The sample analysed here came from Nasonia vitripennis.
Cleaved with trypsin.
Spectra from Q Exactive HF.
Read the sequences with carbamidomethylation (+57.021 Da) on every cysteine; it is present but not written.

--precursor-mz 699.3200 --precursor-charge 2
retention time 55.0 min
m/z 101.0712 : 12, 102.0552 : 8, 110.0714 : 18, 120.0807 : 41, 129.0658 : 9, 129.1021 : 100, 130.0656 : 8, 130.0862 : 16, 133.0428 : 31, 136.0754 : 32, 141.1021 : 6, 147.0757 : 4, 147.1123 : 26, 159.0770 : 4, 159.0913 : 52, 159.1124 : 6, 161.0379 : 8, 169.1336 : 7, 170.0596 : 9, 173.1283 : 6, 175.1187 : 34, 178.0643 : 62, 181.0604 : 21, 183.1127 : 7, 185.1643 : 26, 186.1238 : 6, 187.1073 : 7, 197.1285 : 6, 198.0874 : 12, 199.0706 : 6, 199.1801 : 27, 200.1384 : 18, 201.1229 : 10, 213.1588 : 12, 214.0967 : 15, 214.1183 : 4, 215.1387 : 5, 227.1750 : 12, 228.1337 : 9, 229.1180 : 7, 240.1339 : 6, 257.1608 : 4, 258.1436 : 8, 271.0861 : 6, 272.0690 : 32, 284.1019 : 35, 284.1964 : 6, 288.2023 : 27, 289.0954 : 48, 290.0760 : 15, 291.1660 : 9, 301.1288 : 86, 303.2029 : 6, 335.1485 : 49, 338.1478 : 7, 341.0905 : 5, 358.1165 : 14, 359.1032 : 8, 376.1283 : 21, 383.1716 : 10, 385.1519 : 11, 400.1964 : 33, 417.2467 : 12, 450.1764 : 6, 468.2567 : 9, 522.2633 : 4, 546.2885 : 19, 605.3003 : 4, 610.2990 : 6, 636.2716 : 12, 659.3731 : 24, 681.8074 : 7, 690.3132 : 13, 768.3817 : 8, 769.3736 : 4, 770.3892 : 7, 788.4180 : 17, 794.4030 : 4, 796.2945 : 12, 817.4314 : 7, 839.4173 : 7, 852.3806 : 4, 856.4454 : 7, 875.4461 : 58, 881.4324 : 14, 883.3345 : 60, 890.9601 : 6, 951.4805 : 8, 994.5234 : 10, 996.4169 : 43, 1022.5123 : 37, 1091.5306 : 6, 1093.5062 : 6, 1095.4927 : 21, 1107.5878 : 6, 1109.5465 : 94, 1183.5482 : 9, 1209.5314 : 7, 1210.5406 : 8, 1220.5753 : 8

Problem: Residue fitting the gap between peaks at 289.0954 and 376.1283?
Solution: That is a gap of 87.0329, so it matches serine (S) (residue mass 87.0320).

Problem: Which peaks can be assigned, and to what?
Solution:
175.1187 → y1
288.2023 → y2
417.2467 → y3
546.2885 → y4
659.3731 → y5
788.4180 → y6
875.4461 → y7
1022.5123 → y8
1109.5465 → y9
289.0954 → b2
376.1283 → b3
1091.5306 → y9-H2O
1220.5753 → y10-NH3
610.2990 → y10-H2O++
271.0861 → b2-H2O
272.0690 → b2-NH3
358.1165 → b3-H2O
359.1032 → b3-NH3
133.0428 → a1
690.3132 → precursor-H2O++
101.0712 → imm Q
102.0552 → imm E
120.0807 → imm F

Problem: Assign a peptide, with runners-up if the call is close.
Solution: CQSFSEIEEIR, 0.99

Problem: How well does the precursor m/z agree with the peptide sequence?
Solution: theoretical_mz=699.3219; error=-2.7 ppm.

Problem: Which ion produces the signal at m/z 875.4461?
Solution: That peak, m/z 875.4461, is y7: the last 7 residues (SEIEEIR), charge 1+.

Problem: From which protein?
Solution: Nucleoprotein TPR (A0A7M7PX75), residues 167 to 177; number of other genes with the same peptide: 3.